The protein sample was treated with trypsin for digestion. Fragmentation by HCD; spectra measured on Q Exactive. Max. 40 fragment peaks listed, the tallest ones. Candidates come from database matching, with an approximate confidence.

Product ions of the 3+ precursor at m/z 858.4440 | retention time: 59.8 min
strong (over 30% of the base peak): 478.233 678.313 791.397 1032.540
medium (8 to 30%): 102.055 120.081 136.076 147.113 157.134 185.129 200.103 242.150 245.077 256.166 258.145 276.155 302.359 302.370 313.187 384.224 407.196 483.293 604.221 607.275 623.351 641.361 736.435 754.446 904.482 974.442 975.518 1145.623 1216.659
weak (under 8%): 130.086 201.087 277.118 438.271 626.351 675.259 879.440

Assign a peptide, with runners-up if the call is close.
AIAQVGTISANSDEAIGAIIAEAMEK (99%)

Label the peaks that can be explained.
102.06 = immonium E, 130.09 = y1-NH3, 147.11 = y1, 157.13 = a2, 185.13 = b2, 200.10 = internal AQ, 201.09 = internal EA, 242.15 = internal AIG, 245.08 = internal DE, 256.17 = b3, 258.15 = y2-H2O, 276.16 = y2, 313.19 = internal IAQ, 384.22 = b4, 407.20 = y3, 478.23 = y4, 483.29 = b5, 607.28 = y5, 623.35 = b7-H2O, 641.36 = b7, 678.31 = y6, 736.44 = b8-H2O, 754.45 = b8, 791.40 = y7, 904.48 = y8, 975.52 = y9, 1032.54 = y10, 1145.62 = y11, 1216.66 = y12

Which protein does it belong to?
Chaperonin GroEL (groEL, P69050), residues 142 to 167; number of other genes with the same peptide: 2.